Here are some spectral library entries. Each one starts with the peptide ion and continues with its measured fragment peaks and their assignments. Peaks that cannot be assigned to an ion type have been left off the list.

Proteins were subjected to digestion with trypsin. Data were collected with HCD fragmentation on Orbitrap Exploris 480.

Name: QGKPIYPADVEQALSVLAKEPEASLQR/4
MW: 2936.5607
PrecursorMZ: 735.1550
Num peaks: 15
136.08 78 Y immonium
175.12 34 y1
272.16 56 internal ALS
392.72 27 b7++
485.76 37 b9++
670.36 54 b19+++
687.39 66 b6
714.40 58 y13++
770.94 44 y14++
800.43 100 y7
806.46 80 y15++
870.48 58 y16++
935.01 65 y17++
1042.06 62 y19++
1128.61 51 y10
Estimated confidence: 0.99

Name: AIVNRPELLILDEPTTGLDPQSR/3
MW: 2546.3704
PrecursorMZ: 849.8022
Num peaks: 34
102.06 6 E immonium
157.13 16 a2
159.08 5 internal TG
171.11 14 internal GL
185.13 11 b2
199.11 9 internal PT
199.18 8 internal LL-CO
227.18 5 internal LL
229.12 6 internal LD
245.08 11 internal DE
286.14 23 internal GLD
342.20 5 internal ILD
447.27 9 b8++
487.26 100 y4
503.81 34 b9++
536.28 62 y10++
560.36 11 b10++
602.29 22 y5
715.38 11 y6
772.39 39 y7
873.45 30 y8
893.53 30 b8
974.50 18 y9
1006.62 72 b9
1071.55 93 y10
1119.70 48 b10
1182.60 9 y11-H2O
1183.56 8 y11-NH3
1200.60 14 y11
1232.78 15 b11
1315.62 25 y12
1347.81 21 b12
1428.71 10 y13
1476.84 54 b13
Estimated confidence: 0.99

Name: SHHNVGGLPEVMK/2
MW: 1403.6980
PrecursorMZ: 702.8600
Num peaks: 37
104.05 11 M immonium
110.07 37 H immonium
129.10 36 y1-H2O
130.09 7 y1-NH3
147.11 32 y1
197.10 7 a2
199.11 10 internal PE-CO
225.10 88 b2
227.10 20 internal PE
252.11 26 internal HN
278.16 43 y2
326.17 19 internal PEV
328.17 7 internal NVGG
344.15 42 b3-H2O
351.18 10 internal HNV
362.16 38 b3
377.22 17 y3
401.71 7 b8++
450.23 8 b9++
476.20 31 b4
514.76 28 b10++
564.29 10 b11++
575.27 30 b5
581.82 7 y11-H2O++
582.30 8 y11-NH3++
590.82 100 y11++
603.32 72 y5
659.35 16 y12++
693.86 19 p-H2O++
773.43 9 y7
802.40 58 b8
830.45 63 y8
929.52 44 y9
1028.49 26 b10
1043.56 72 y10
1127.58 13 b11
1180.62 52 y11
Estimated confidence: 0.99

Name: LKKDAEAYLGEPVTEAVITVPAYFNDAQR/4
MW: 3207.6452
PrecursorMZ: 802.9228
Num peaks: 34
120.08 8 F immonium
136.08 20 Y immonium
141.10 10 internal PA-CO
169.10 12 internal PA
169.13 6 internal PV-CO
175.12 7 y1
187.07 4 internal DA
197.13 13 internal PV
215.14 5 internal IT
301.12 6 internal NDA
374.22 7 y3
460.24 5 b8++
489.25 5 y4
498.26 12 internal PVTEA
516.79 6 b9++
541.26 45 y9++
597.33 11 internal PVTEAV
603.29 17 y5
609.83 12 b11++
750.36 24 y6
798.67 6 p-NH3++++
822.93 14 b15++
858.45 29 b16++
907.99 22 b17++
908.49 35 b17++ isotope
913.42 31 y7
919.50 7 b8
984.46 13 y8
1006.05 13 b19-H2O++
1006.55 20 b19-NH3++
1015.56 7 b9-NH3
1055.60 6 b20-H2O++
1081.51 100 y9
1218.65 11 b11
Estimated confidence: 0.99